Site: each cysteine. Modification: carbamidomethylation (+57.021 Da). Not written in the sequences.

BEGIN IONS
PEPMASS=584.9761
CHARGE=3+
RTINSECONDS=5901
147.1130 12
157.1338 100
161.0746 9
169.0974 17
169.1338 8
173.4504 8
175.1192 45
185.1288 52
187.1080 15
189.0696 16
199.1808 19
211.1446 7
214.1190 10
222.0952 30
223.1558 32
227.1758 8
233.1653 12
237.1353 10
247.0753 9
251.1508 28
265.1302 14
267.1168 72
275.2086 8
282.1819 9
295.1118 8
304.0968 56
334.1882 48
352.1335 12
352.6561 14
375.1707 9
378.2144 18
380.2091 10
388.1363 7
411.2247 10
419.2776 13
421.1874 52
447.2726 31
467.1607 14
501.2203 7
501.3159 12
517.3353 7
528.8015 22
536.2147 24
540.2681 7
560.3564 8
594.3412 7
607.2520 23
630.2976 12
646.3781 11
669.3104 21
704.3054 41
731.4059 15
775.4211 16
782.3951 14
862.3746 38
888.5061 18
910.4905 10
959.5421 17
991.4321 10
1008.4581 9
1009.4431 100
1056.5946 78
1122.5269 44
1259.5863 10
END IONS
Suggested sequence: AIIPVHIFGTPAN(deam)MDR (secure)
Molecular formula: C79H125N21O22S
Order not fixed by the main ion series: A1-I2, I3-V5, G9-T10, M14-D15
Fragment ions:
157.1338 → a2
175.1192 → y1
185.1288 → b2
334.1882 → internal PVH
352.6561 → y6^2
421.1874 → y3
447.2726 → internal IPVH
536.2147 → y4
594.3412 → internal PVHIF
607.2520 → y5
630.2976 → y11^2
704.3054 → y6
862.3746 → y8
991.4321 → y9-H2O
1009.4431 → y9
1122.5269 → y10
1259.5863 → y11

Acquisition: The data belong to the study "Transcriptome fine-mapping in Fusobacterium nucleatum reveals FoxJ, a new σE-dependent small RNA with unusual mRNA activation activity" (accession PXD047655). Organism: Fusobacterium nucleatum subsp. nucleatum ATCC 23726. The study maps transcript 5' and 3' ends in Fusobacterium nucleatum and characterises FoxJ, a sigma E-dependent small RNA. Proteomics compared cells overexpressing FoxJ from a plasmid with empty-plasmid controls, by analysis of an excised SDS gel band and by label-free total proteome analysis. Sample conditions: strain: ATCC 23726; material: cells; genome: NZ_CP028109.1. Protease for the digest: trypsin. Fragmentation: HCD; instrument: Orbitrap Fusion.